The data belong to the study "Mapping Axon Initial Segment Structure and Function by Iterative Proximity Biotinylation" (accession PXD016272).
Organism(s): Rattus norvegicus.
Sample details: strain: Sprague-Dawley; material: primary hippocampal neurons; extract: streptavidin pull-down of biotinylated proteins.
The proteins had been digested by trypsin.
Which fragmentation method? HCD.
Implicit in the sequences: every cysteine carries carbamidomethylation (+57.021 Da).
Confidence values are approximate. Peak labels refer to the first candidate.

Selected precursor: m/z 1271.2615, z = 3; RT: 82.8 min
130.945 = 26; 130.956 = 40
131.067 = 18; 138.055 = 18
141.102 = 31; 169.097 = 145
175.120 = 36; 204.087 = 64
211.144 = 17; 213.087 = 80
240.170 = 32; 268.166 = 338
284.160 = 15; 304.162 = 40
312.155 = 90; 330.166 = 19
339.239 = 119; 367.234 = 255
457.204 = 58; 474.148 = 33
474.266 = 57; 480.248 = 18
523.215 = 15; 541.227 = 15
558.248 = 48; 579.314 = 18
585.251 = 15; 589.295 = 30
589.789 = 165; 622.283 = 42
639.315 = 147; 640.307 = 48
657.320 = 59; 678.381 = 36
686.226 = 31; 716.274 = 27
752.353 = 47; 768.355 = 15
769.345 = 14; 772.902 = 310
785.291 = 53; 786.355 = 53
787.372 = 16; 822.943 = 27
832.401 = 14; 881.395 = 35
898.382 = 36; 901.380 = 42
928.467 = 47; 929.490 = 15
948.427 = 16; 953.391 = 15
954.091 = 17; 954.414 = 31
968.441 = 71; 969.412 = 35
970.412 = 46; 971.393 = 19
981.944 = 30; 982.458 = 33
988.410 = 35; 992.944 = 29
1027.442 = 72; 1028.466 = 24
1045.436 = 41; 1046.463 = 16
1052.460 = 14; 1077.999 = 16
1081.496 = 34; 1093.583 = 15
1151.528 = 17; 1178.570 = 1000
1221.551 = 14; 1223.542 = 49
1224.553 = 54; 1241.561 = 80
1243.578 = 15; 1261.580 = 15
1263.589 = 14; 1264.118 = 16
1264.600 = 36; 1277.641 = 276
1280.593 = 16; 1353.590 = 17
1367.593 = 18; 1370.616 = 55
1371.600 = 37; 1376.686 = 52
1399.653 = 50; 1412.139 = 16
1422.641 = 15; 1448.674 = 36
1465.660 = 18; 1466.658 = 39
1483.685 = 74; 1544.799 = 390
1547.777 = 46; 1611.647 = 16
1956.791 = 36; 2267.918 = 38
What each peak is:
141.102: int(PA-28)
169.097: int(PA)
175.120: y1
211.144: int(PL)
213.087: int(DP)
268.166: int(VPA)
304.162: y2
312.155: int(PDV)
330.166: int(TVE)
367.234: int(VPAV)
457.204: b4
474.148: int(NEDD)
474.266: y4
480.248: int(PDVPA)
541.227: b5-17
558.248: b5
579.314: int(PDVPAV)
589.295: y5
589.789: y10^2
639.315: y11^2
657.320: b6
752.353: y6
768.355: b7-18
769.345: b7-17
772.902: y14^2
786.355: b7
881.395: y7
901.380: b8
928.467: y17^2
968.441: y8
970.412: b9-18
971.393: b9-17
988.410: b9
1027.442: b10-18
1045.436: b10
1081.496: y9
1178.570: y10
1223.542: b12-18
1224.553: b12-17
1241.561: b12
1277.641: y11
1353.590: b13-17
1370.616: b13
1376.686: y12
1465.660: b14-18
1466.658: b14-17
1483.685: b14
1544.799: y14
First choice: QEQATVEDSGPVEINEDDPDVPAVVPLSEYDAVER
Confidence: 99%
Competing matches: none found
Mods: none; Molecular formula: C162H251N41O65; Share of listed intensity explained: 76%; Species: Rattus norvegicus